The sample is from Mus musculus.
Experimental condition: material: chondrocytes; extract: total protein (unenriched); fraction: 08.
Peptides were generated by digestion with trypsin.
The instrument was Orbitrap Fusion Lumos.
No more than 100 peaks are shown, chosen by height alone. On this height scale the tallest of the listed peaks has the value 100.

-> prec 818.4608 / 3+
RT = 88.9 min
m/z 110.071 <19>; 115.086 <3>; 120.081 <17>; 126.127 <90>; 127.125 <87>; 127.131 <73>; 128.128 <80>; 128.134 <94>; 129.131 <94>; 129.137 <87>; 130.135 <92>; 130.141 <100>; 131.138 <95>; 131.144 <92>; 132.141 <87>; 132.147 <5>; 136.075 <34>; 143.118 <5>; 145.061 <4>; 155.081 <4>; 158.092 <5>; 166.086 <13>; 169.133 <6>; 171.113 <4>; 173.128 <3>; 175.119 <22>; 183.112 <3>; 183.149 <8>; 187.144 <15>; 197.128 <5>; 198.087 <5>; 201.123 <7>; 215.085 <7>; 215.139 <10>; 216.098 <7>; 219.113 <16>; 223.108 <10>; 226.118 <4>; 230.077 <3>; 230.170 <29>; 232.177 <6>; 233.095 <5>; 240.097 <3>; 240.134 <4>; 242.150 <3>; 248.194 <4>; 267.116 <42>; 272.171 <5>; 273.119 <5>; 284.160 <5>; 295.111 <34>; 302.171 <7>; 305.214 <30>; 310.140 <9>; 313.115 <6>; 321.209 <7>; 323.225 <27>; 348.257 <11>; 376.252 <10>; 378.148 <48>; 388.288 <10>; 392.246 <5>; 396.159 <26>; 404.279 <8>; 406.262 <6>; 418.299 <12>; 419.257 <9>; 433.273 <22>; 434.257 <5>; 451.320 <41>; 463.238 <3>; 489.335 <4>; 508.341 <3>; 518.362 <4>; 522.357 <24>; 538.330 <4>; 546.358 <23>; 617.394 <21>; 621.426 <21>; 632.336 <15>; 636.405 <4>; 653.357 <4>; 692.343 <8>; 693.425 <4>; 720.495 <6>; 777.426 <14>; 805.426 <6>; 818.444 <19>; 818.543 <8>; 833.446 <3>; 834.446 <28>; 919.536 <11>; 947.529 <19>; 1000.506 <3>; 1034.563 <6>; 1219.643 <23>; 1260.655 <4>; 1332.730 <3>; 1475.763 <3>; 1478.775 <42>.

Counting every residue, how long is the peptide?
18 amino acid residues.

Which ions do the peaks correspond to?
451.32 = y1 +K(+304.21), 522.36 = y2 +A, 621.43 = y3 +V, 720.50 = y4 +V, 433.27 = b1 +(+304.21)-Q, 546.36 = b2 +I, 617.39 = b3 +A, 777.43 = b4 +C(+57.02), 834.45 = b5 +G, 947.53 = b6 +I, 1034.56 = b7 +S, 1219.64 = b9 +QG, 1332.73 = b10 +L, 518.36 = a2, 919.54 = a6, 242.15 = internal GLA, 273.12 = internal SQG, 305.21 = intact tag, 126.13 = reporter ion, 127.13 = reporter ion, 127.13 = reporter ion, 128.13 = reporter ion, 128.13 = reporter ion, 129.13 = reporter ion, 129.14 = reporter ion, 130.14 = reporter ion, 130.14 = reporter ion, 131.14 = reporter ion, 131.14 = reporter ion, 132.14 = reporter ion, 132.15 = reporter ion

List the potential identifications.
1. (+304.21)-QIAC(+57.02)GISQGLADNTVVAK(+304.21): 99%

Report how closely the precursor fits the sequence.
Calculated m/z: 818.4608; error: 0.0 ppm.

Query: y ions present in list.
y1, y2, y3 and y4.

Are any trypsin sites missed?
No missed cleavages.

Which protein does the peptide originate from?
Threonine--tRNA ligase 1, cytoplasmic (Tars1, Q9D0R2), residues 103 to 120.